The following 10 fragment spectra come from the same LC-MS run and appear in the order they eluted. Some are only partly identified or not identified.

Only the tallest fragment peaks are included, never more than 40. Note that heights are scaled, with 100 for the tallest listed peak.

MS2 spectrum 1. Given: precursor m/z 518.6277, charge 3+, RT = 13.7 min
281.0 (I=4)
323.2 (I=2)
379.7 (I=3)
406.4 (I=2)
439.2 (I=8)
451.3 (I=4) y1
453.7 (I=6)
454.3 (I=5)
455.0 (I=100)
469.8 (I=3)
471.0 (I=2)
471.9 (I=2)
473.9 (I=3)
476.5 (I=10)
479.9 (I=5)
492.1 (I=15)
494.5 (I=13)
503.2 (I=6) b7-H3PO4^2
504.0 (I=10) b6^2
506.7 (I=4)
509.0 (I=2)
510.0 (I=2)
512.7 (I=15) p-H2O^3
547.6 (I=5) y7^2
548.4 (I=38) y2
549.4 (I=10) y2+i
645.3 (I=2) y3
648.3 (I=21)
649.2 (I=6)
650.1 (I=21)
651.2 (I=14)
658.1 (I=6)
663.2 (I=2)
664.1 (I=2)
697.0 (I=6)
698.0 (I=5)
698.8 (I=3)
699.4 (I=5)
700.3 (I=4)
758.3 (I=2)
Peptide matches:
1. (tmtpro)-RS(ph)PSPPPK(tmtpro) | likely, 75%
2. (tmtpro)-RSPS(ph)PPPK(tmtpro) | unlikely, 15%

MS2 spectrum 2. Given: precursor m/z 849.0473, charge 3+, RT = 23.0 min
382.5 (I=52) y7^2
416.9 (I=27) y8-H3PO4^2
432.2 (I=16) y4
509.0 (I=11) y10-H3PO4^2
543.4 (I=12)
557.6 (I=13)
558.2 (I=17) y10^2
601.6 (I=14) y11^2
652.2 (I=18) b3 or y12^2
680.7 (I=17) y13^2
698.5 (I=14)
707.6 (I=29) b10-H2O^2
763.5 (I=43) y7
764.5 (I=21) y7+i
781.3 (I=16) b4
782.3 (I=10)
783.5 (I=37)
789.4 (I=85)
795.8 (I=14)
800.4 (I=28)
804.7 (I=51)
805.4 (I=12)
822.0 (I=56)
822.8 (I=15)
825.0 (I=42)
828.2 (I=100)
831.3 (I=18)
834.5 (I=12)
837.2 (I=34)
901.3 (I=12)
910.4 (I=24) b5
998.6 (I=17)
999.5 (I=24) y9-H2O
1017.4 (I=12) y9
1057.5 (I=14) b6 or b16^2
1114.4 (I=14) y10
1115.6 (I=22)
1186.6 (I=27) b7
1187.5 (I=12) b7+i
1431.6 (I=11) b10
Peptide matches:
1. (tmtpro)-EAFEEM(ox)EGTSPSS(ph)PPHSVAR | probable, 90%
2. (tmtpro)-EAFEEM(ox)EGTSPS(ph)SPPHSVAR | unlikely, 10%
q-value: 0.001

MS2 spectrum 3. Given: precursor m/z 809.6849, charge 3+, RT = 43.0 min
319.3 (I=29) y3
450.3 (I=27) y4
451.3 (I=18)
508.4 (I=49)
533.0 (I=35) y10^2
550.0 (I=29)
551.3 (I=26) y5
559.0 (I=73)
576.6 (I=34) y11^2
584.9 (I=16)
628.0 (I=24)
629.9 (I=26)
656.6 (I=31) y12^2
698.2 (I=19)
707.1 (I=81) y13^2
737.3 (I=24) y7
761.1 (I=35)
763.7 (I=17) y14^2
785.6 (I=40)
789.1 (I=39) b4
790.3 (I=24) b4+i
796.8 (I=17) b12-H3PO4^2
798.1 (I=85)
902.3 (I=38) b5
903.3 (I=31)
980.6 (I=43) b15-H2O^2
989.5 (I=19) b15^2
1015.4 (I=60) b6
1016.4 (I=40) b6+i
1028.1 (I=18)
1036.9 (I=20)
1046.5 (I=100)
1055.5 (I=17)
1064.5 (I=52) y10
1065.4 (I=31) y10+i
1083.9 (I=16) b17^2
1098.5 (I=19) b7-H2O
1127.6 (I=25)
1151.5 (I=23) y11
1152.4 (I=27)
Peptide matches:
1. (tmtpro)-SDS(ph)DLLTC(cam)SPTEDATMGSR | possible, 55%
2. (tmtpro)-S(ph)DSDLLTC(cam)SPTEDATMGSR | possible, 40%

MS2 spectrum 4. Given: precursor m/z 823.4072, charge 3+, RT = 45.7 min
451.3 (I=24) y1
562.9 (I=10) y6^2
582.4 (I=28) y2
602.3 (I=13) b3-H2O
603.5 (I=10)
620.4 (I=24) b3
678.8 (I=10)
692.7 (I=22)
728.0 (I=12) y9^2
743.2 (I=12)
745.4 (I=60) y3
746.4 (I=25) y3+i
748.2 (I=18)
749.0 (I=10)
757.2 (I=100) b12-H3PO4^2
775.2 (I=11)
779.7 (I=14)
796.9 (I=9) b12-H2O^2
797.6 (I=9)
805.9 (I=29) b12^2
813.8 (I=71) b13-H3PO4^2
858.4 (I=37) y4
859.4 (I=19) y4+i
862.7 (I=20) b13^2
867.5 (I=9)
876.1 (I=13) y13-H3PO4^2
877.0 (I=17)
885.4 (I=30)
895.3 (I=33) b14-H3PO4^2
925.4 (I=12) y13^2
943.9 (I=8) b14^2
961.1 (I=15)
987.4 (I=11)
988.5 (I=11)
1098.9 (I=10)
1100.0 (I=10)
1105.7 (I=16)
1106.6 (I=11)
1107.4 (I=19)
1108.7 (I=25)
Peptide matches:
1. (tmtpro)-SLDGAS(ph)VSENHEIYMK(tmtpro) | likely, 80%
2. (tmtpro)-SLDGASVS(ph)ENHEIYMK(tmtpro) | unlikely, 10%

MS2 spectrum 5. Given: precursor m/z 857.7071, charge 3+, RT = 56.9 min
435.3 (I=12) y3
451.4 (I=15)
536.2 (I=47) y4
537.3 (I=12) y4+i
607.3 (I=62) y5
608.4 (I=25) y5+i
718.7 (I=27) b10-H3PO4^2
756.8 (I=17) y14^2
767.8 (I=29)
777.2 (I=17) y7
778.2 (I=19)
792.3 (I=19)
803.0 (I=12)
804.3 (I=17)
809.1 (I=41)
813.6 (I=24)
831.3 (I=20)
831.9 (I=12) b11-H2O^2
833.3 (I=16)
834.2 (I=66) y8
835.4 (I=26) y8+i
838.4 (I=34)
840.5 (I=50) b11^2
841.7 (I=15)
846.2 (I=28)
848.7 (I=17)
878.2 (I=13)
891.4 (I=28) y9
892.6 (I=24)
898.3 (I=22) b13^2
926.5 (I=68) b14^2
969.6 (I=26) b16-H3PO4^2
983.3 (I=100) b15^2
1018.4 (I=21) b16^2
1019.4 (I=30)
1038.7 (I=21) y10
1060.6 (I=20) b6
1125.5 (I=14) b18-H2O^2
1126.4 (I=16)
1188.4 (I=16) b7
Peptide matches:
1. (tmtpro)-GWS(ph)ESEQSEEFGGGIATMER | possible, 55%
2. (tmtpro)-GWSES(ph)EQSEEFGGGIATMER | unlikely, 35%
3. (tmtpro)-GWSESEQS(ph)EEFGGGIATMER | unlikely, 10%

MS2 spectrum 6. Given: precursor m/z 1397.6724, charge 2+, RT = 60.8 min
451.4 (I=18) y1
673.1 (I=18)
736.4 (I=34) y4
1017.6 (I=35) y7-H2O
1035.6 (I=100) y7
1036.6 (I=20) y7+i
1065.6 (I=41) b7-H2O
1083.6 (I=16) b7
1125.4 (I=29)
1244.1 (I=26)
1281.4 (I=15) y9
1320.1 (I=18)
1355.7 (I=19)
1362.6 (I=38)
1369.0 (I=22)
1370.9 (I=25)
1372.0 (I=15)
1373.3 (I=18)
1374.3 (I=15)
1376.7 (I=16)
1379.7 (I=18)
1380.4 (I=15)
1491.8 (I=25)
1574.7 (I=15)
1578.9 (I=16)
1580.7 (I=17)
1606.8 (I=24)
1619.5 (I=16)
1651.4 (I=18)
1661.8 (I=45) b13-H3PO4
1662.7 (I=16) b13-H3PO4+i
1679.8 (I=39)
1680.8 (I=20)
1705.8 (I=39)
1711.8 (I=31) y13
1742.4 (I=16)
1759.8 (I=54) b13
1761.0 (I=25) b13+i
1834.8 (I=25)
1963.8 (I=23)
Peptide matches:
1. (tmtpro)-AS(ph)PITNDGEDEFVPSDGLDK(tmtpro) | likely, 65%
2. (tmtpro)-ASPIT(ph)NDGEDEFVPSDGLDK(tmtpro) | unlikely, 20%

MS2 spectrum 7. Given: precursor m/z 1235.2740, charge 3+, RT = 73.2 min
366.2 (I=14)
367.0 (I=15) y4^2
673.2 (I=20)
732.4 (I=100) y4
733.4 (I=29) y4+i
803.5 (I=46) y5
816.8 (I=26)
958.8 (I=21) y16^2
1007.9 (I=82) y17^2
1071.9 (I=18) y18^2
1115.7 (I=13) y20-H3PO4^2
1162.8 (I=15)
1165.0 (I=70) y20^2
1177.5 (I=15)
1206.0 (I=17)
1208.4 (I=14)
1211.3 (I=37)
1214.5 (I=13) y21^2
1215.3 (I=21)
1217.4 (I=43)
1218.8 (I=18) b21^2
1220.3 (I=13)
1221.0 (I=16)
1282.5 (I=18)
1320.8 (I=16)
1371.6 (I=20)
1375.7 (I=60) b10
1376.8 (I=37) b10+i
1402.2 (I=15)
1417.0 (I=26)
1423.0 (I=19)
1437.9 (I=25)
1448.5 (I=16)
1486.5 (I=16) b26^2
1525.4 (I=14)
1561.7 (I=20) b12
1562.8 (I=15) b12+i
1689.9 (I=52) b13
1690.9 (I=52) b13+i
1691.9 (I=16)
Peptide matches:
1. (tmtpro)-LIDLEDSADVGEQPGEVGYSGS(ph)PAEAPPSK(tmtpro) isolated at M+1 | likely, 80%
2. (tmtpro)-LIDLEDSADVGEQ(deam)PGEVGYSGS(ph)PAEAPPSK(tmtpro) | unlikely, 5%

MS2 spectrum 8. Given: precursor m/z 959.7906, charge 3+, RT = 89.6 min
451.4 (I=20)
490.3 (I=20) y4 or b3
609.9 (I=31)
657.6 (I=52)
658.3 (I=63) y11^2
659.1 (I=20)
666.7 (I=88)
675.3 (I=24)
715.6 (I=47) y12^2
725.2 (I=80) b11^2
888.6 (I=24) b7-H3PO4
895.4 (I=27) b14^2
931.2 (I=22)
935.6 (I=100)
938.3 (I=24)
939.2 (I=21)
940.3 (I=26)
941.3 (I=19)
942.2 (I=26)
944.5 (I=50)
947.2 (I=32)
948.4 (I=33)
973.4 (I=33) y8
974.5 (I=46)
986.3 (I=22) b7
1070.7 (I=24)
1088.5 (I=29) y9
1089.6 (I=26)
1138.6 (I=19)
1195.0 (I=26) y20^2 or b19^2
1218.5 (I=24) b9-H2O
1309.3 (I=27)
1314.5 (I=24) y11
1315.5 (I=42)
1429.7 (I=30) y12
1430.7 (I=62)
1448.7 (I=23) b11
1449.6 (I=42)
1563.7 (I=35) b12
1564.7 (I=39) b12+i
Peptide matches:
1. (tmtpro)-GAGTS(ph)LDYSLVDPEDPC(cam)ILDISR | possible, 55%
2. (tmtpro)-GAGT(ph)SLDYSLVDPEDPC(cam)ILDISR | unlikely, 30%

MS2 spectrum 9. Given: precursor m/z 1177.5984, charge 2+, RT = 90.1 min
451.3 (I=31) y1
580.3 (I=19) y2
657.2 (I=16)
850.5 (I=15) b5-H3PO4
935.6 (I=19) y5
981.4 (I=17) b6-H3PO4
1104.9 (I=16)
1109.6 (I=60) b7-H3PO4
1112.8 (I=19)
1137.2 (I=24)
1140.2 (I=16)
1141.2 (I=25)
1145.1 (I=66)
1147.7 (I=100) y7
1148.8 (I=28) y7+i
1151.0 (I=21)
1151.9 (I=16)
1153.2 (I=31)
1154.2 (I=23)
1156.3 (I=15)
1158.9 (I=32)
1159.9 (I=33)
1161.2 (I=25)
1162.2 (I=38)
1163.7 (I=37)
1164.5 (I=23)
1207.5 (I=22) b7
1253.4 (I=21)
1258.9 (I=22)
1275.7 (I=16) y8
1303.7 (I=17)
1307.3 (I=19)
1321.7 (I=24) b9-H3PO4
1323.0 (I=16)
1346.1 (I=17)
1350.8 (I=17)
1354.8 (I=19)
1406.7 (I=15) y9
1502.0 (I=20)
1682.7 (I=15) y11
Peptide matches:
1. (tmtpro)-S(ph)LSFEMQPDELLEK(tmtpro) | possible, 60%
2. (tmtpro)-SLS(ph)FEMQPDELLEK(tmtpro) | unlikely, 35%

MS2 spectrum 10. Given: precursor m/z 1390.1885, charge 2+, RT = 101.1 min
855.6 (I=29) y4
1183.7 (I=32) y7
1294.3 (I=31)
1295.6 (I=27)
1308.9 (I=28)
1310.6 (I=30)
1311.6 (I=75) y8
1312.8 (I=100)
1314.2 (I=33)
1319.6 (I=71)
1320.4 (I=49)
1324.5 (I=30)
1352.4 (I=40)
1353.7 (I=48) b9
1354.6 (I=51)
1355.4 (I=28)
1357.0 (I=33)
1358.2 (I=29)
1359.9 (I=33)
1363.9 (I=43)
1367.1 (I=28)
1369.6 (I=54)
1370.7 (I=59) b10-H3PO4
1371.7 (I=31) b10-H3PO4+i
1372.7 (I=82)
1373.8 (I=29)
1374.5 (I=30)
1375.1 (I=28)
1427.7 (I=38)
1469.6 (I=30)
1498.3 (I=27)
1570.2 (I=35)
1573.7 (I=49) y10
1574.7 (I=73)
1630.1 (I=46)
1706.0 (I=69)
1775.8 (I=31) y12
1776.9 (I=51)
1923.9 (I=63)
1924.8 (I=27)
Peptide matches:
1. (tmtpro)-ATS(ph)NVFAMFDQSQIQEFK(tmtpro) | possible, 60%
2. (tmtpro)-AT(ph)SNVFAMFDQSQIQEFK(tmtpro) | unlikely, 30%

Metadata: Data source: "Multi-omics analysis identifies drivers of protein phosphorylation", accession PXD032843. The sample derives from Mus musculus. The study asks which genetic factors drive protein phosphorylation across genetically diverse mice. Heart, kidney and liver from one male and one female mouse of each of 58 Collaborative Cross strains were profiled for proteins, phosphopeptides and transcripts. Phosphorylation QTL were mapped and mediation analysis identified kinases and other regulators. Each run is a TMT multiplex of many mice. Sample conditions: strain: Collaborative Cross strains (mixed in multiplex); material: kidney; treatment: fasted 6 hours; extract: Fe-NTA phosphopeptide enrichment; multiplexed samples: male and female mice of 58 Collaborative Cross strains plus pooled reference. The proteins were cleaved with Lys-C. Fragmentation method: CID. Low-resolution MS/MS; allow 0.5 m/z on fragment masses.